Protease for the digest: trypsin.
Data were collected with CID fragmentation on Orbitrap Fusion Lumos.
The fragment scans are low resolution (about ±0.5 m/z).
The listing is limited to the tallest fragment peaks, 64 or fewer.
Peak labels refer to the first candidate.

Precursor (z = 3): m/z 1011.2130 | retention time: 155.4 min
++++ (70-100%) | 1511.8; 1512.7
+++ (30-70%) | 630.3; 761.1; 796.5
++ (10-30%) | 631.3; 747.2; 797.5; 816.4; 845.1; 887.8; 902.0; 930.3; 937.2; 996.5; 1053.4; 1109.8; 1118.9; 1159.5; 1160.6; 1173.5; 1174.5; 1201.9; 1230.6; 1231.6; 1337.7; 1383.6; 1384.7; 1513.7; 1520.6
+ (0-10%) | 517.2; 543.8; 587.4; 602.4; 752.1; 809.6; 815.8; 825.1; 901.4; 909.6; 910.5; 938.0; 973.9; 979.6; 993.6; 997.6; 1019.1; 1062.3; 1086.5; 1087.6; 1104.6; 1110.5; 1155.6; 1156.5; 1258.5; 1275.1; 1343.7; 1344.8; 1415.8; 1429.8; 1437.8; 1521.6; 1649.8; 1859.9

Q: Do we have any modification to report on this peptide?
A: Yes. To be listed: a TMT 6/10/11-plex tag on the N-terminus and carbamidomethylation on C6.

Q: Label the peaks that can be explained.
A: 796.5 = y7, 909.6 = y8 +L, 996.5 = y9 +S, 1159.5 = y10 +Y, 1230.6 = y11 +A, 1343.7 = y12 +L, 1511.8 = y14 +PA, 825.1 = y15^2+ +H, 930.3 = y17^2+ +PL, 1201.9 = y22^2+, 517.2 = b3 +(+229.16)-ESA, 630.3 = b4 +L, 1086.5 = b8, 543.8 = b8^2+, 1173.5 = b9 +S, 1383.6 = b11 +PL, 1520.6 = b12 +H, 761.1 = b12^2+, 809.6 = b13^2+ +P, 845.1 = b14^2+ +A, 901.4 = b15^2+ +L, 937.2 = b16^2+ +A, 1118.9 = b19^2+ +YSL, 1275.1 = b22^2+ +PQS, 1429.8 = b25^2+ +PIV, 979.6 = y9-17, 815.8 = y15-18^2+, 1155.6 = b9-18, 1109.8 = b19-18^2+, 602.4 = a4, 631.3 = b4 iso1, 797.5 = y7 iso1, 910.5 = y8 iso1, 997.6 = y9 iso1, 1087.6 = b8 iso1, 1160.6 = y10 iso1, 1174.5 = b9 iso1, 1231.6 = y11 iso1, 1344.8 = y12 iso1, 1521.6 = b12 iso1

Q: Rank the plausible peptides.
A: (+229.16)-ESALPC(+57.02)QASPLHPALAYSLPQSPIVR
Assignment confidence: 99%

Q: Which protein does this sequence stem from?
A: Glycosylated lysosomal membrane protein (GLMP, Q8WWB7), residues 295 to 320.

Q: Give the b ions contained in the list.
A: b3, b4, b8, b9, b11, b12, b13, b14, b15, b16, b19, b22 and b25.

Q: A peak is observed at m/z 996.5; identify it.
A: For m/z 996.5, the assignment is y9: the last 9 residues (SLPQSPIVR), charge 1+.